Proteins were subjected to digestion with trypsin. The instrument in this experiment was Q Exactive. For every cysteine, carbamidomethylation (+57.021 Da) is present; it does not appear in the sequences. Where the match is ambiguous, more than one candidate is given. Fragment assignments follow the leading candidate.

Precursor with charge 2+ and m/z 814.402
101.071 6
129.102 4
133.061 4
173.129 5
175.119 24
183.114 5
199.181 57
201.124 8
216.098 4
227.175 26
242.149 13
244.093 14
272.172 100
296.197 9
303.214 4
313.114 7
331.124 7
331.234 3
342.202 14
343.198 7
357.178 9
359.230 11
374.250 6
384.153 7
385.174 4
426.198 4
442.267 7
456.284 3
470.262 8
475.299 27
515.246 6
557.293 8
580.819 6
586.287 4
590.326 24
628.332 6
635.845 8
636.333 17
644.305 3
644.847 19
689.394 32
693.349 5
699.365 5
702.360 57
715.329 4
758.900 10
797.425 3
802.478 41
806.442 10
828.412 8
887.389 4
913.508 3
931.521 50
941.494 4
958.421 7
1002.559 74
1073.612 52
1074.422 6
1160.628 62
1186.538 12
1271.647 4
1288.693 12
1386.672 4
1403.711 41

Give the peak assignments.
m/z 175.119: y1 +R
m/z 272.172: y2 +P
m/z 644.305: y6
m/z 887.389: y8 +QD
m/z 958.421: y9 +A
m/z 1186.538: y11 +LD
m/z 201.124: b2 +VT
m/z 442.267: b4 +LQ
m/z 183.114: b2-H2O
m/z 296.197: b3-H2O
m/z 173.129: a2
m/z 101.071: Q immonium

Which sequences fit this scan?
VTLQLDAQDDAADPR (near certain)

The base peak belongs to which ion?
Peak at m/z 272.172, assigned y2: the last 2 residues (PR), charge 1+.